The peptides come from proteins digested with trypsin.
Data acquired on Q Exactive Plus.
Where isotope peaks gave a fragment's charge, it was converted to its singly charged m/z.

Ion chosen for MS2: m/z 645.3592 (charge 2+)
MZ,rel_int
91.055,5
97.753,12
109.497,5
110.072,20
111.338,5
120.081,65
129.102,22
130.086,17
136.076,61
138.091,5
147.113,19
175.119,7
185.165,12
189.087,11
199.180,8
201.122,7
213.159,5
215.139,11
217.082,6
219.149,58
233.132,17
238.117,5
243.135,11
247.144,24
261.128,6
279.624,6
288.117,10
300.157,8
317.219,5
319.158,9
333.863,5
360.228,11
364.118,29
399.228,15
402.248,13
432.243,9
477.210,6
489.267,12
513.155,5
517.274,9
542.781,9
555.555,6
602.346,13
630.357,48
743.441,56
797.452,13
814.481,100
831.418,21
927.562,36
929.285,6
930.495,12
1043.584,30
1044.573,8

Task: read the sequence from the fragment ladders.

With a charge of 2+, the precursor at m/z 645.3592 amounts to 1288.704 Da as a neutral molecule.

With water plus a proton (19.018) as the starting point, the y ladder from the C-terminus reads:
y1 147.113: +128.095 = K
y2 319.158: +172.045 = D(+57.02)
y3 432.243: +113.085 = L/I
y4 489.267: +57.024 = G
y5 602.346: +113.079 = L/I
y7 831.418: +229.072 = a gap that could be D + N
y8 930.495: +99.077 = V
y9 1043.584: +113.089 = L/I
What remains between the final y ion and the whole peptide (MH+)? 246.13 = a gap that could be F + V

Reading from the N-terminal end, the b series starts at a proton (1.007):
b2 247.144: +246.137 = a gap that could be F + V
b3 360.228: +113.084 = L/I

Together the steps give [gap 246.137]LV[gap 229.072]LGLD(+57.02)K, with each open stretch written as its mass. L stands for leucine or isoleucine, which have the same mass.

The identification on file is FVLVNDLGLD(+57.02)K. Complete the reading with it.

The gap of 246.137 is FV, calculated 246.137.
The gap of 229.072 is ND, calculated 229.070.
Calculated mass 1288.703 Da; observed 1288.704 Da.

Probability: 90%
Explained peaks: y1+ 147.113, y2+ 319.158, y3+ 432.243, y4+ 489.267, y5+ 602.346, y7+ 831.418, y8+ 930.495, y9+ 1043.584, b2+ 247.144, b3+ 360.228, y1-H2O+ 129.102, y1-NH3+ 130.086, a2+ 219.149, immonium F 120.081